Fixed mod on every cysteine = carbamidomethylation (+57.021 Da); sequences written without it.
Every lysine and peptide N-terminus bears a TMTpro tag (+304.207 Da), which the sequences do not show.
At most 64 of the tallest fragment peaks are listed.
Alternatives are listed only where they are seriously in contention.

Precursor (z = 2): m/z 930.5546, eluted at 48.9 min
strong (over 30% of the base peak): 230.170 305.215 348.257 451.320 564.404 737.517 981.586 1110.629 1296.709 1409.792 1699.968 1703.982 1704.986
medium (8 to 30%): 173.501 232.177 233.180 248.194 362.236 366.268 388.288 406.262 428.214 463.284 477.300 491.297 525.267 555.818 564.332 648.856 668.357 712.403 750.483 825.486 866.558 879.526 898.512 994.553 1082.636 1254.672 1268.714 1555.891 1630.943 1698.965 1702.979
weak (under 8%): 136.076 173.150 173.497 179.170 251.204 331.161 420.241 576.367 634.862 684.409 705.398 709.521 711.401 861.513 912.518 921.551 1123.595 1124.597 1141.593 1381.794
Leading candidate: KEDEWIK
Certainty: 99%
PTMs: only the fixed ones; Chemical formula: C67[13C]21H141N13[15N]6O23; Theoretical neutral mass: 1859.0974 Da; Precursor error: -1.5 ppm; Bonds covered: 6 of 6; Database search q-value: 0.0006; Protein: Ubiquitin carboxyl-terminal hydrolase (Usp14, Q5U2N2); Residues the ladder does not order: none
Interpreted peaks: 451.32 is y1; 981.59 is b3; 305.22 is intact tag; 737.52 is b1; 1110.63 is b4; 1296.71 is b5; 1409.79 is b6; 564.40 is y2; 879.53 is y4; 1268.71 is a5; 750.48 is y3; 866.56 is b2; 555.82 is b4^2; 648.86 is b5^2; 994.55 is y5; 1082.64 is a4; 709.52 is a1; 1381.79 is a6; 1124.60 is y6 iso1; 921.55 is parent-H2O^2; 705.40 is b6^2; 861.51 is y4-H2O; 1123.60 is y6

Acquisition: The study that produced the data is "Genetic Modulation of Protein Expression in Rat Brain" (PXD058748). Species sampled: Rattus norvegicus. Conditions of this sample: material: whole brain. The protease used was trypsin. These are HCD spectra acquired on Orbitrap Fusion.